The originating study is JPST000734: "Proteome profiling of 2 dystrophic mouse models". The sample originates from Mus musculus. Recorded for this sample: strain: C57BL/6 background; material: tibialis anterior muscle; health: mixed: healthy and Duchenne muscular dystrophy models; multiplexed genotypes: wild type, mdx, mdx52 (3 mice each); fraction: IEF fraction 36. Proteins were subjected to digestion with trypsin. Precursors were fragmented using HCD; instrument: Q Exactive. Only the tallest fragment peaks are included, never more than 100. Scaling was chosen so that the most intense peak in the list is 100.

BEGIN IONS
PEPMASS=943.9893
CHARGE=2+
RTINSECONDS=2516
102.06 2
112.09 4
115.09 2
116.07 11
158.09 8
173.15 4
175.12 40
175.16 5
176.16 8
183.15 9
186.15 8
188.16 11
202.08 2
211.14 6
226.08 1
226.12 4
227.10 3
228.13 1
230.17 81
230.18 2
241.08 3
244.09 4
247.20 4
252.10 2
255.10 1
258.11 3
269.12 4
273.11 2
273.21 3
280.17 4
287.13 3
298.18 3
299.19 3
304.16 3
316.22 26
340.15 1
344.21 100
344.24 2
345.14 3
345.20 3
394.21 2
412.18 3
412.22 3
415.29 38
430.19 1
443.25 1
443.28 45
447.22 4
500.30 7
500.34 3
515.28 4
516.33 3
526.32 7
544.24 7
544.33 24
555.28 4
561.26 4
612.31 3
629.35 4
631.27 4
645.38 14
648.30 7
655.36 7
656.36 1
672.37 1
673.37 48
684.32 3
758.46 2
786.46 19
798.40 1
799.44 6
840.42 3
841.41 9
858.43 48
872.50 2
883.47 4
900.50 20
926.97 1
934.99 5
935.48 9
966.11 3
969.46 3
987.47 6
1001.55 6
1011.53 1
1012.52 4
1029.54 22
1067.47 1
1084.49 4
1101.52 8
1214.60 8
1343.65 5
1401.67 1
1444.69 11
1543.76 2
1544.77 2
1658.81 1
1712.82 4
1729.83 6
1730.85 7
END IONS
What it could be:
1. (tmt)-NVTELNEPLSNE(me)ER	90%
Cleavages seen: 12 of 13
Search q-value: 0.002
Organism: Mus musculus
Measured neutral mass: 1885.964 Da
Labelled peaks: y1 at 175.12, y2 at 304.16, y3 at 447.22, y4 at 561.26, y5 at 648.30, y7 at 858.43, y8 at 987.47, y9 at 1101.52, y10 at 1214.60, y11 at 1343.65, y12 at 1444.69, y13 at 1543.76, b1 at 344.21, b2 at 443.28, b3 at 544.33, b4 at 673.37, b5 at 786.46, b6 at 900.50, b7 at 1029.54, y1-NH3 at 158.09, y2-NH3 at 287.13, y3-NH3 at 430.19, y4-NH3 at 544.24, y5-NH3 at 631.27, y7-H2O at 840.42, y7-NH3 at 841.41, y8-H2O at 969.46, y9-NH3 at 1084.49, b3-H2O at 526.32, b4-H2O at 655.36, b6-NH3 at 883.47, b7-H2O at 1011.53, b7-NH3 at 1012.52, a1 at 316.22, a2 at 415.29, a3 at 516.33, a4 at 645.38, a5 at 758.46, a6 at 872.50, a7 at 1001.55, p-H2O^2+ at 934.99, p-NH3^2+ at 935.48, internal PL-CO at 183.15, internal SN at 202.08, internal PL at 211.14, internal NE-H2O at 226.08, internal EP at 227.10, internal LN at 228.13, internal NE at 244.09, internal E(me)E-H2O at 255.10, internal NE(me) at 258.11, internal E(me)E at 273.11, internal PLS-H2O at 280.17, internal PLS at 298.18, internal SNE(me) at 345.14, internal PLSN at 412.22, internal VTEL at 443.25, internal PLSNE(me) at 555.28, internal PLSNE(me)E at 684.32, immonium E at 102.06, immonium R-NH3 at 112.09, tag ion at 230.17